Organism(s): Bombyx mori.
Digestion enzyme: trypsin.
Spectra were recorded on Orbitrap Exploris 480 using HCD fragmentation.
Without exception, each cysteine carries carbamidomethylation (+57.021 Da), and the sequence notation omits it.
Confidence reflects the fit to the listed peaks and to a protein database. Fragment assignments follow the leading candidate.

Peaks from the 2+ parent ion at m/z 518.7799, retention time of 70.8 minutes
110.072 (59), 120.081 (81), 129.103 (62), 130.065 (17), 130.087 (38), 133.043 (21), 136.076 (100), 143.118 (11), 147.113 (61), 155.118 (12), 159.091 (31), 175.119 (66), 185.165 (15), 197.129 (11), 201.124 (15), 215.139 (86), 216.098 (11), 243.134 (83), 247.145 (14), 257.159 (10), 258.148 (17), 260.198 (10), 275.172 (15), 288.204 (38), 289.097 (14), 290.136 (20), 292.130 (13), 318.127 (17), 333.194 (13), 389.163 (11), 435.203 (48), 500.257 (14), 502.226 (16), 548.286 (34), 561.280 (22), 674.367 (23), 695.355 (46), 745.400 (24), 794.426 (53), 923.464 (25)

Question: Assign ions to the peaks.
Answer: 147.11: y1+ +K | 275.17: y2+ +Q | 435.20: y3+ +C | 548.29: y4+ +L | 695.36: y5+ +F | 794.43: y6+ +V | 923.46: y7+ +E | 243.13: b2+ +IE | 129.10: y1-H2O+ | 130.09: y1-NH3+ | 257.16: y2-H2O+ | 258.15: y2-NH3+ | 215.14: a2+ | 247.15: internal VF | 289.10: internal CQ | 120.08: immonium F | 133.04: immonium C(cam)

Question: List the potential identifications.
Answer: IEVFLCQK
Estimated probability: 99%
Could also be: none close

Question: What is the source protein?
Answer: mitogen-activated protein kinase kinase (MEK, Q3C2L3), residues 73 to 80; the same sequence is also encoded elsewhere (other genes: 1).

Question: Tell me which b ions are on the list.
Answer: b2.

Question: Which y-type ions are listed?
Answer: y1, y2, y3, y4, y5, y6 and y7.